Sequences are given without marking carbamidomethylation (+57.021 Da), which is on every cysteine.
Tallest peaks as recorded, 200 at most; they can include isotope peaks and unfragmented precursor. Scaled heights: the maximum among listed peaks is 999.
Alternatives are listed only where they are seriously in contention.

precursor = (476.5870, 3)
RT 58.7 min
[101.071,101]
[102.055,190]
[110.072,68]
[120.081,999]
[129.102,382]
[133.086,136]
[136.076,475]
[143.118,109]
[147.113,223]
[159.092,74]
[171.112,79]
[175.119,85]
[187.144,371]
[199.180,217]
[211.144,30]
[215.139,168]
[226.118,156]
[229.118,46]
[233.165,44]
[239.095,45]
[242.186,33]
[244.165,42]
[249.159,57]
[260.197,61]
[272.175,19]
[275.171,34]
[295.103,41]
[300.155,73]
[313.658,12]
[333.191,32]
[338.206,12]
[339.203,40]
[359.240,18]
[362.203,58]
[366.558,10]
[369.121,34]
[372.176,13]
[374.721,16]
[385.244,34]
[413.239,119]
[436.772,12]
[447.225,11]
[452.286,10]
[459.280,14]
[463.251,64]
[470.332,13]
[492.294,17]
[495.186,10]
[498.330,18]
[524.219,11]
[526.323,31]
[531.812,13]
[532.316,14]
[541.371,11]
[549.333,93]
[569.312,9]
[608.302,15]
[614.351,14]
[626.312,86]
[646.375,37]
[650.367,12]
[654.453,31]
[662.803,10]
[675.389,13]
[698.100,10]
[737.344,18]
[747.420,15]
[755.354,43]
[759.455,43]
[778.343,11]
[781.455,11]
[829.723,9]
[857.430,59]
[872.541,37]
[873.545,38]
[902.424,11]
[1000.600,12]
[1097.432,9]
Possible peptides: {"IIADIFEYTSQK": "secure, 99%"}
Molecular formula: C66H102N14O21
Bonds covered: 8 of 11
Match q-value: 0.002
Precursor neutral mass: 1426.739 Da
Explained peaks: immonium Q 101.071, immonium E 102.055, immonium F 120.081, y1-H2O 129.102, immonium Y 136.076, y1 147.113, a2 199.180, DI internal 229.118, y2 275.171, IAD internal 300.155, y5^2+ 313.658, y3 362.203, a4 385.244, b4 413.239, ADIF internal 447.225, y4 463.251, a5 498.330, b5 526.323, y5-H2O 608.302, y5 626.312, y6-H2O 737.344, y6 755.354, y7 902.424
Likely interfering peptide: TLIPQLIEELKK/3 at m/z 475.63, with b2 215.139, y5 646.375, y6 759.455, y7 872.541, y8 1000.600

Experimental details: Digested with trypsin. Note that the instrument was Q Exactive HF.